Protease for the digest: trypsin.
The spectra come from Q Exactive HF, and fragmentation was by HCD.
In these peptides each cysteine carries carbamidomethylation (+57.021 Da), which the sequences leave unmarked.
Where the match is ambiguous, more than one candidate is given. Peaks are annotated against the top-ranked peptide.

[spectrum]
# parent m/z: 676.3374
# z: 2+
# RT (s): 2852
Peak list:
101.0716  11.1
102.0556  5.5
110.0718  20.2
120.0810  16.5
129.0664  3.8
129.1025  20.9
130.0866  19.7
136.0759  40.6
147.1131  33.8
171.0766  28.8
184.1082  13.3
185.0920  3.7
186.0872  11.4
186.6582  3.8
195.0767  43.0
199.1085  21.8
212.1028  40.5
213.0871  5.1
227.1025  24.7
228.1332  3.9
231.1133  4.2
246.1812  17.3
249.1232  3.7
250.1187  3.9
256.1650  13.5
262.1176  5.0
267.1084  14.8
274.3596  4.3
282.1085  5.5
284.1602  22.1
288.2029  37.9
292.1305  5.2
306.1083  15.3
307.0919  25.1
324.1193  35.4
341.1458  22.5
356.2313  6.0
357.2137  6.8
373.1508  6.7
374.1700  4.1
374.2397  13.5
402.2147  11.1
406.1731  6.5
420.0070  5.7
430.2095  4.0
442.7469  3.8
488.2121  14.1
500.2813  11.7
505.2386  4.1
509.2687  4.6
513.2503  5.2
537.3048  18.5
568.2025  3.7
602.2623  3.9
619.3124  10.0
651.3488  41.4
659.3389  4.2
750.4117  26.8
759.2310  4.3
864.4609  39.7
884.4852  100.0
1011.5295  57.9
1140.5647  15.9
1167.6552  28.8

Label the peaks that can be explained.
101.0716: immonium Q
102.0556: immonium E
120.0810: immonium F
129.1025: y1-H2O+
130.0866: y1-NH3+
136.0759: immonium Y
147.1131: y1+
184.1082: a2+
195.0767: b2-NH3+
199.1085: int PE-CO
212.1028: b2+
227.1025: int PE
228.1332: int QV
246.1812: y2+
262.1176: int FN
292.1305: int YQ
324.1193: b3-NH3+
341.1458: b3+
356.2313: y3-H2O+
357.2137: y3-NH3+
374.1700: int PEF
374.2397: y3+
406.1731: int NYQ
488.2121: b4+
505.2386: int VNYQ
537.3048: y4+
602.2623: b5+
619.3124: y10++
651.3488: y5+
750.4117: y6+
864.4609: y7+
1011.5295: y8+
1140.5647: y9+

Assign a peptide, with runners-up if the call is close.
NPEFNVNYQVK
Chance of being right: 0.99

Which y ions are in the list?
y1, y2, y3, y4, y5, y6, y7, y8, y9 and y10.

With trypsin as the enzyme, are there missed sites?
None.

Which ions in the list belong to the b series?
b2, b3, b4 and b5.